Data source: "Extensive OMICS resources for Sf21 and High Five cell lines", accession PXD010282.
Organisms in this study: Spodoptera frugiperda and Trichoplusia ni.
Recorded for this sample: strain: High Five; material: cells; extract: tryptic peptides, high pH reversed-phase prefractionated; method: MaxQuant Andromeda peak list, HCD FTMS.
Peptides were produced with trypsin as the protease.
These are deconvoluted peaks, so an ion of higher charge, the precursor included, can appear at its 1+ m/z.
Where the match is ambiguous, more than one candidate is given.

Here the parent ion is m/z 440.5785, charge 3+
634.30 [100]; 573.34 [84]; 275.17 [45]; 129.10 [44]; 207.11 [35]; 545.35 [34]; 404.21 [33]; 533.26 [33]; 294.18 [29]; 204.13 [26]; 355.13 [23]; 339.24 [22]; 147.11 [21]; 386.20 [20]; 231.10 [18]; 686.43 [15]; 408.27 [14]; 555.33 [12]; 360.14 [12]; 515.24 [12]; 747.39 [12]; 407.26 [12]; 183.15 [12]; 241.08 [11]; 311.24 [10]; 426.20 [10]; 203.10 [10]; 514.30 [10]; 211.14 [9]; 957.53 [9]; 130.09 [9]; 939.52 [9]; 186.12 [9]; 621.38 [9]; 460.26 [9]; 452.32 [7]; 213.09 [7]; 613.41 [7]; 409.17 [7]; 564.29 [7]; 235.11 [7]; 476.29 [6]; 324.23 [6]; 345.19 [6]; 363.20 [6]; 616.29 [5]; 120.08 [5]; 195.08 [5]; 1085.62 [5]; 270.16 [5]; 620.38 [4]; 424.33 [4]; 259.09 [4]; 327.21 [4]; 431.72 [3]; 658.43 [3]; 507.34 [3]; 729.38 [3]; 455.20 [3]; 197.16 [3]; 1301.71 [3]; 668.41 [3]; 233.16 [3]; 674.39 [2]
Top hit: SFKPIITEEAGK 0.99
Modified residues: none; Elemental formula: C60H98N14O19; Calculated mass: 1318.7133 Da; Precursor mass error: +0.3 ppm; Matched intensity: 78%; Bonds covered: 10 of 11; Stretches of unproven order: S1-F2
Fragment assignments: immonium F = 120.08; y1-H2O = 129.10; y1-NH3 = 130.09; y1 = 147.11; internal-PI-CO = 183.15; y2-H2O = 186.12; internal-TE-CO = 203.10; y2 = 204.13; a2 = 207.11; internal-PI = 211.14; internal-TE-H2O = 213.09; internal-TE = 231.10; b2 = 235.11; internal-EE-H2O = 241.08; internal-EE = 259.09; y3 = 275.17; internal-PII = 324.23; internal-KPI = 339.24; b3-H2O = 345.19; internal-TEE = 360.14; b3 = 363.20; y4-H2O = 386.20; y4 = 404.21; internal-KPII = 452.32; b4 = 460.26; y5 = 533.26; a5 = 545.35; b5-H2O = 555.33; b5 = 573.34; y6-H2O = 616.29; y6 = 634.30; a6 = 658.43; b6-H2O = 668.41; b6 = 686.43; y7-H2O = 729.38; y7 = 747.39; y9-H2O = 939.52; y9 = 957.53; y10 = 1085.62